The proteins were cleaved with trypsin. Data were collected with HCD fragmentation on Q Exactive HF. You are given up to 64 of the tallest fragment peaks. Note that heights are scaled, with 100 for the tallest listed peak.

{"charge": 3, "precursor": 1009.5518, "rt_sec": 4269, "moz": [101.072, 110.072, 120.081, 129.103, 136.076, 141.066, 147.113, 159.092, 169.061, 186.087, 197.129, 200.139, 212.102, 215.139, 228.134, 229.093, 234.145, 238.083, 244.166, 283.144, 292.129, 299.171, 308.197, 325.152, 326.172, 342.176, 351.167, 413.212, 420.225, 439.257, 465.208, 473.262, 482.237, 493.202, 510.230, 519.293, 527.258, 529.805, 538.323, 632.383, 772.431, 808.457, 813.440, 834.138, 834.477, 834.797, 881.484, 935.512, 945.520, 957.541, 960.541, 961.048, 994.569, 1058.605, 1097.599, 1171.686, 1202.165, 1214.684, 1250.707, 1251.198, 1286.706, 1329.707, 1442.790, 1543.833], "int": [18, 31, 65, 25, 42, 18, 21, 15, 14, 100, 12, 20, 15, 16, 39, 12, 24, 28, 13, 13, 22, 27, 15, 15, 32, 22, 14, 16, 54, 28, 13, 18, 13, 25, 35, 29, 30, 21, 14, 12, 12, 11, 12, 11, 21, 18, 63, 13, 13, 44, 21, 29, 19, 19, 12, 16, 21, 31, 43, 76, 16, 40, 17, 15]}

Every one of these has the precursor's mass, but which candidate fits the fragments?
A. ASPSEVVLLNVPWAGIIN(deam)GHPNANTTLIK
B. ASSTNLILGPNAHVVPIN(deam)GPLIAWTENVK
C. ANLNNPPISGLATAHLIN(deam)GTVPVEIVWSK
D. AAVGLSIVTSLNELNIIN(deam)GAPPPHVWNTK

ANLNNPPISGLATAHLIN(deam)GTVPVEIVWSK, option C. Ion matches (b and y): 1 for A, 1 for B, 14 for C and 3 for D.

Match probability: 98%
Fragment assignments:
- 147.113: y1
- 234.145: y2
- 420.225: y3
- 519.293: y4
- 632.383: y5
- 957.541: y8
- 1214.684: y11
- 1329.707: y12
- 1442.790: y13
- 1202.165: y23(2+)
- 186.087: b2
- 299.171: b3
- 413.212: b4
- 527.258: b5
- 129.103: y1-H2O
- 169.061: b2-NH3
- 510.230: b5-NH3
- 308.197: int(PPI)
- 326.172: int(PVE)
- 342.176: int(NLN)
- 439.257: int(PVEI)
- 538.323: int(PVEIV)
- 110.072: immonium H
- 159.092: immonium W